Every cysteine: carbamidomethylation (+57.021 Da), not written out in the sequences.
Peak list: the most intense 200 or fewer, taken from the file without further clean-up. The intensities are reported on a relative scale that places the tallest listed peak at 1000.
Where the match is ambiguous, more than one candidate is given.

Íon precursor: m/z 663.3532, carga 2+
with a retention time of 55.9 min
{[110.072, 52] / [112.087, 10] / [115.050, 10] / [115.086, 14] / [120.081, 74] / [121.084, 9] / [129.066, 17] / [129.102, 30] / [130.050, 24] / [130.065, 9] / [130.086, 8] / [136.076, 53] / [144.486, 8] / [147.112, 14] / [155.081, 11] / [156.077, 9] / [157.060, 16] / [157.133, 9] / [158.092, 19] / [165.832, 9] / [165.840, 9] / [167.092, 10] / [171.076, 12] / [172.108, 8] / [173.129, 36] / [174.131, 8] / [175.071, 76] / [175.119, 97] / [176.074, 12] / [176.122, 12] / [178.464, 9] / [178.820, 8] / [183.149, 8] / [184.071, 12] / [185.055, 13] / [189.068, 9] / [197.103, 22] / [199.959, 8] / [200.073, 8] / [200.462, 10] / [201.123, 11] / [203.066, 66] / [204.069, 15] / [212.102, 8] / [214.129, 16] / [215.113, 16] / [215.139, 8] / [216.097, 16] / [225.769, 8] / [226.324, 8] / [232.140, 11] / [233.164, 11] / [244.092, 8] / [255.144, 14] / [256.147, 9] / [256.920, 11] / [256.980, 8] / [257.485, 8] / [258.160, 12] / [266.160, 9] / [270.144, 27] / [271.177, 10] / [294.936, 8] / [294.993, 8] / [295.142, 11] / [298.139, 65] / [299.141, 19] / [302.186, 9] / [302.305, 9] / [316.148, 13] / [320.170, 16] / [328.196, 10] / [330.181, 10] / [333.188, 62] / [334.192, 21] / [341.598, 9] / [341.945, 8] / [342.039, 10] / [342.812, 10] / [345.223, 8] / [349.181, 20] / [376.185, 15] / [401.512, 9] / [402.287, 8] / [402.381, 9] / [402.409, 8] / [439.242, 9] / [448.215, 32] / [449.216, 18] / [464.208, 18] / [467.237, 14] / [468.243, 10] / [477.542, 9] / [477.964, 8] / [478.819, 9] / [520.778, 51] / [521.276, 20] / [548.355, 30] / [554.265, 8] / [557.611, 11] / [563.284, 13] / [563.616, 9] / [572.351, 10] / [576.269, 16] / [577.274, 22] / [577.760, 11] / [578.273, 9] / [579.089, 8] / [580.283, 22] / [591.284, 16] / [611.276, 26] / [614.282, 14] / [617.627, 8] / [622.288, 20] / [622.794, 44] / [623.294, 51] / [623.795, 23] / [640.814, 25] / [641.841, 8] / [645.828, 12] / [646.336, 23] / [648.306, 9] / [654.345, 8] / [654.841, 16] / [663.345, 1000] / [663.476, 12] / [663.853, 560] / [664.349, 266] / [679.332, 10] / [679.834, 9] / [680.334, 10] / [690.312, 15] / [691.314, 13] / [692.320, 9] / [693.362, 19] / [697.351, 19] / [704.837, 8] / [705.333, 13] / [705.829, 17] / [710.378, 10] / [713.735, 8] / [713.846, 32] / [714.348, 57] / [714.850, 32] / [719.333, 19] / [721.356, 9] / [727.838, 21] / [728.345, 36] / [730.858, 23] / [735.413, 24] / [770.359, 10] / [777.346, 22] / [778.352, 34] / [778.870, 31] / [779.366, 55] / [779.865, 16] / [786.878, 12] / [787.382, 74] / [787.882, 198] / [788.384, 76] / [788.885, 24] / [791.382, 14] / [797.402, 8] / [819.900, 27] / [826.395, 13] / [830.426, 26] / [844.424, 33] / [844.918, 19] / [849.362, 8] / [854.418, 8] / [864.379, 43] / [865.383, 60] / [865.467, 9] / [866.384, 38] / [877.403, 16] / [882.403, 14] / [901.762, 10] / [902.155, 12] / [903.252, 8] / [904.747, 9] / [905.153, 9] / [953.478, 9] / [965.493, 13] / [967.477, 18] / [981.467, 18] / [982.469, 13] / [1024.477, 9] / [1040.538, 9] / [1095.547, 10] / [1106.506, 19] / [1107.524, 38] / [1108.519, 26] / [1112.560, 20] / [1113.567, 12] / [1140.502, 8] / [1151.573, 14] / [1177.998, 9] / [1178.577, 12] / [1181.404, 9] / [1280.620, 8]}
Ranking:
1. GRFTEYQVLGR, 99%
Modifications: none
Elemental formula: C59H92N18O17
Monoisotopic mass: 1324.6888 Da
Cleavages seen: 8 of 10
Species: Phaffia rhodozyma
Neutral mass: 1324.692 Da
Labelled peaks:
* 112.087 = R-NH3 immonium
* 120.081 = F immonium
* 121.084 = F immonium iso1
* 136.076 = Y immonium
* 158.092 = y1-NH3
* 175.119 = y1
* 176.122 = y1 iso1
* 197.103 = b2-NH3
* 214.129 = b2
* 215.113 = y2-NH3
* 232.140 = y2
* 328.196 = y3-NH3
* 345.223 = y3
* 572.351 = y5
* 591.284 = b5
* 654.345 = precursor-H2O++
* 654.841 = precursor-NH3++
* 663.345 = precursor++
* 735.413 = y6
* 864.379 = b7-H2O
* 865.383 = b7-NH3
* 866.384 = b7-NH3 iso1
* 882.403 = b7
* 953.478 = a8
* 965.493 = y8
* 981.467 = b8
* 982.469 = b8 iso1
* 1095.547 = y9-NH3
* 1112.560 = y9
* 1113.567 = y9 iso1
* 1151.573 = b10

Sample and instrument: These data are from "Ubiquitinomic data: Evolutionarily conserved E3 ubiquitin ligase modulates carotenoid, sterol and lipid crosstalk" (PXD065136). Sampled organism(s): Phaffia rhodozyma. Sample conditions: strain: CBS 6938; genotype: wild type; material: cells; time: 12 h culture; extract: K-ε-GG ubiquitin remnant peptide enrichment. Proteins were digested with trypsin. Fragmentation was carried out by HCD, with Q Exactive HF-X as the instrument.